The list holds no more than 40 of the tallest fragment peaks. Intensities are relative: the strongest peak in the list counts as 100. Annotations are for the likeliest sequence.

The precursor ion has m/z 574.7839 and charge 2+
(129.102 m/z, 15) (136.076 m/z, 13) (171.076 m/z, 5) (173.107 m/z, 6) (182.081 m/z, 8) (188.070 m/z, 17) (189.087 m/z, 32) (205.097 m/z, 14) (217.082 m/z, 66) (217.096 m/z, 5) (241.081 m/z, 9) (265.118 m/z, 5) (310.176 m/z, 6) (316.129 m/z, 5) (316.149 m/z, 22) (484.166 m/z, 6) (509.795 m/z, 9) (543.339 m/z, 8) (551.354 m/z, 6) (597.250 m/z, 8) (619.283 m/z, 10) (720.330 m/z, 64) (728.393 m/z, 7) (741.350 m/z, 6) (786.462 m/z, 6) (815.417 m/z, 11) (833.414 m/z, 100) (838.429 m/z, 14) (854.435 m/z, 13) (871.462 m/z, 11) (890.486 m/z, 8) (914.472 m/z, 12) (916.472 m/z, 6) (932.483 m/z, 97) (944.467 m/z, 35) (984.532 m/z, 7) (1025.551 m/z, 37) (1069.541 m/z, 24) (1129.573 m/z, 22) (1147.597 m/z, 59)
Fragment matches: 189.087 (a2), 205.097 (y1), 217.082 (b2), 316.129 (y2-18), 316.149 (b3), 619.283 (y4), 720.330 (y5), 833.414 (y6), 914.472 (y7-18), 916.472 (a8), 932.483 (y7), 944.467 (b8)
Proposed peptides:
#1 SEVLTREEW: 99%
Chemical formula: C50H77N13O18
Theoretical neutral mass: 1147.5510 Da
Error: +2.0 ppm
Share of listed intensity explained: 57%
From protein: TBC1 domain family member 31 (TBC1D31, Q96DN5)
Location: 580-588
Stretches of unproven order: S1-E2, R6-E8

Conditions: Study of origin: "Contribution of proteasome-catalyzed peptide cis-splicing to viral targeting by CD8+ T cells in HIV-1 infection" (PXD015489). Sampled organism(s): Homo sapiens. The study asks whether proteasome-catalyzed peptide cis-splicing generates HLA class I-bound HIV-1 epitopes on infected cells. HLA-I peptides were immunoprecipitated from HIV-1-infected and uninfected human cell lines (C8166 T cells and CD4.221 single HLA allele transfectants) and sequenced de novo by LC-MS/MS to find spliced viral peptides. Experimental condition: strain: C8166; material: T cell line cells; treatment: uninfected; extract: HLA class I-bound peptides (W6/32 immunoprecipitation). The workflow contained no protease digestion step. Note that the instrument was Orbitrap Fusion Lumos.